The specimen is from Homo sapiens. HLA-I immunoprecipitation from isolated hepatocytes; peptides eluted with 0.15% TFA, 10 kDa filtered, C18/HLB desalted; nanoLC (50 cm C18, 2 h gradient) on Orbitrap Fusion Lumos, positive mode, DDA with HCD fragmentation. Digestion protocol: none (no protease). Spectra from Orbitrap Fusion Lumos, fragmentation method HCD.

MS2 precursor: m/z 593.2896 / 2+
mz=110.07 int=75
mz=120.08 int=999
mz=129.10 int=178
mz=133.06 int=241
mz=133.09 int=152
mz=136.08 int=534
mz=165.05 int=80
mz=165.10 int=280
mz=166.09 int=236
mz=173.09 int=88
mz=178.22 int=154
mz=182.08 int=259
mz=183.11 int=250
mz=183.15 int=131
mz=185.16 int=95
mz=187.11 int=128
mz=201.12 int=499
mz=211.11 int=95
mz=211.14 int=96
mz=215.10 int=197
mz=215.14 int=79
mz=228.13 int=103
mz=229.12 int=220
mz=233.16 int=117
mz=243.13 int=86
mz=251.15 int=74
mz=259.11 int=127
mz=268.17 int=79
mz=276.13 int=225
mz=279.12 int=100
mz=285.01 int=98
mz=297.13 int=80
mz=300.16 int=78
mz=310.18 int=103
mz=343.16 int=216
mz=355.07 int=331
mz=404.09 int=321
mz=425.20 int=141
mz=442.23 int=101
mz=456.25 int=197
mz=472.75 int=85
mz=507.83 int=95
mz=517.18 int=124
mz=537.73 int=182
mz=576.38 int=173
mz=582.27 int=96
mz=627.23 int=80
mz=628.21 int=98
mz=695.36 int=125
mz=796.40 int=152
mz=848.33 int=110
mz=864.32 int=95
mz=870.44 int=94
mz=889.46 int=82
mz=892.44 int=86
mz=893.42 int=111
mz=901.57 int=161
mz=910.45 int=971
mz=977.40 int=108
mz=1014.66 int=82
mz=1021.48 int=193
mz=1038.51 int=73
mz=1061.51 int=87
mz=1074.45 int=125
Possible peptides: {"FQNTIREMF": "firm, 99%"}
Modifications: none
Calculated monoisotopic mass: 1184.5648 Da
Explained intensity: 31%
Taxon: Homo sapiens
Order not fixed by the main ion series: R6-E7
Annotated peaks: 120.08: immonium F, 166.09: y1, 259.11: b2-NH3, 276.13: b2, 582.27: y4, 695.36: y5, 796.40: y6, 889.46: b7, 892.44: y7-H2O, 893.42: y7-NH3, 910.45: y7, 1021.48: y8-NH3, 1038.51: y8